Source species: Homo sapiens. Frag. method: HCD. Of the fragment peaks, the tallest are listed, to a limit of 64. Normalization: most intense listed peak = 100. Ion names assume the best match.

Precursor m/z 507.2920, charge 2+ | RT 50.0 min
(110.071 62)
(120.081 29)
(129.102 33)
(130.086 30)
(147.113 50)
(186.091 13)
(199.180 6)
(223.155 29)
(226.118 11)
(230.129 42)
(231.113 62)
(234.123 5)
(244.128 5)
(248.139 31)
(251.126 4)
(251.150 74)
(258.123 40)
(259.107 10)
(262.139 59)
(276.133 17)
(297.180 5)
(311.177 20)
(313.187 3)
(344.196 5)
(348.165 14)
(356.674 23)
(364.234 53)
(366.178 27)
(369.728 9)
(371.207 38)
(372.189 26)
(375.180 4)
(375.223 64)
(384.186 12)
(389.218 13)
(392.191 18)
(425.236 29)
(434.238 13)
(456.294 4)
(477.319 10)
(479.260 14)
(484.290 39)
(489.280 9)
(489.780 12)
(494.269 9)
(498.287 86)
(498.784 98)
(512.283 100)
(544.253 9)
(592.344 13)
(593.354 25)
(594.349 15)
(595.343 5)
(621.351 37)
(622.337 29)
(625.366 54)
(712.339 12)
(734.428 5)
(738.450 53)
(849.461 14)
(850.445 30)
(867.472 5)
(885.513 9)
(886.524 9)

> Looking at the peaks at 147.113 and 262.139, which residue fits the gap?
The observed gap, 115.026, agrees with the residue mass of aspartate (D), 115.027.

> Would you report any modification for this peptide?
No.

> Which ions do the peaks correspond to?
| m/z | ion |
|---|---|
| 147.113 | y1 +K |
| 262.139 | y2 +D |
| 375.223 | y3 +L |
| 512.283 | y4 +H |
| 625.366 | y5 +L |
| 313.187 | y5^2 |
| 738.450 | y6 +L |
| 369.728 | y6^2 |
| 885.513 | y7 +F |
| 276.133 | b2 +QF |
| 389.218 | b3 +L |
| 867.472 | b7 |
| 434.238 | b7^2 |
| 129.102 | y1-18 |
| 130.086 | y1-17 |
| 244.128 | y2-18 |
| 494.269 | y4-18 |
| 258.123 | b2-18 |
| 259.107 | b2-17 |
| 371.207 | b3-18 |
| 372.189 | b3-17 |
| 484.290 | b4-18 |
| 621.351 | b5-18 |
| 622.337 | b5-17 |
| 311.177 | b5-18^2 |
| 734.428 | b6-18 |
| 849.461 | b7-18 |
| 850.445 | b7-17 |
| 425.236 | b7-18^2 |
| 248.139 | a2 |
| 498.287 | p-18^2 |
| 223.155 | LH-28 internal |
| 251.150 | LH internal |
| 364.234 | LLH internal |
| 366.178 | HLD internal |
| 477.319 | LLHL internal |
| 479.260 | LHLD internal |
| 110.071 | imm H |
| 120.081 | imm F |
| 498.784 | p-18^2 isotope |
| 886.524 | y7 isotope |

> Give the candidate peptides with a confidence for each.
QFLLHLDK - near certain, 99%

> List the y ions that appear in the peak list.
y1, y2, y3, y4, y5, y6 and y7.

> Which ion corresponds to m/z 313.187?
The peak at m/z 313.187 is the ion y5^2, which here means the last 5 residues (LHLDK), charge 2+.